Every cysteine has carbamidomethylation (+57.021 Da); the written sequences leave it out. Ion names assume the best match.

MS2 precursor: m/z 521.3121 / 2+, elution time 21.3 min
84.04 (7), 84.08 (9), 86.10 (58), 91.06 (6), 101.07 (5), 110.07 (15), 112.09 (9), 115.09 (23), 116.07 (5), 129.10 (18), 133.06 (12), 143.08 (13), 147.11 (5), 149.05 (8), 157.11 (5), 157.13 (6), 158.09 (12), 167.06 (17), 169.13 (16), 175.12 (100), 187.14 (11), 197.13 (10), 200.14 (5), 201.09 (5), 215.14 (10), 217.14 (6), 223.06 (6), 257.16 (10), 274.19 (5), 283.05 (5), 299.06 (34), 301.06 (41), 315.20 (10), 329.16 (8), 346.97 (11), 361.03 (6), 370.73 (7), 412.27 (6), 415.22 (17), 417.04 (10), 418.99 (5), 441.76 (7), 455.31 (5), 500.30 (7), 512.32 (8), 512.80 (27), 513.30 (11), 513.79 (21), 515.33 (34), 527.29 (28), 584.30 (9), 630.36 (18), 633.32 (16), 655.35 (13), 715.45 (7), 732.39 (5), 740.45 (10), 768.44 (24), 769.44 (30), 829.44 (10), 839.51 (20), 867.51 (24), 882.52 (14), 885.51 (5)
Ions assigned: 84.04 (imm(Q-NH3)), 86.10 (imm(L/I)), 101.07 (imm(Q)), 112.09 (imm(R-NH3)), 115.09 (a2), 143.08 (b2), 157.11 (y1-H2O), 158.09 (y1-NH3), 175.12 (y1), 257.16 (y2-NH3), 274.19 (y2), 412.27 (b4), 441.76 (y7-NH3++), 512.80 (prec-NH3++), 515.33 (y4), 527.29 (b5), 630.36 (y5), 655.35 (b6), 740.45 (a7), 768.44 (b7), 769.44 (y6-NH3), 839.51 (a8), 867.51 (b8), 882.52 (y7-NH3)
Putative peptide: AAIRDQLVR
Reliability: 99%
Next best: -
Formula: C44H80N16O13
Mass error: +0.5 ppm
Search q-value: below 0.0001
Neutral mass: 1040.610 Da

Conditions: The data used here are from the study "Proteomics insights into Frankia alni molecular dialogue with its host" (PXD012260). Sampled organism(s): Frankia alni ACN14a. Experimental condition: strain: ACN14a. Digestion: trypsin. Spectra from Q Exactive.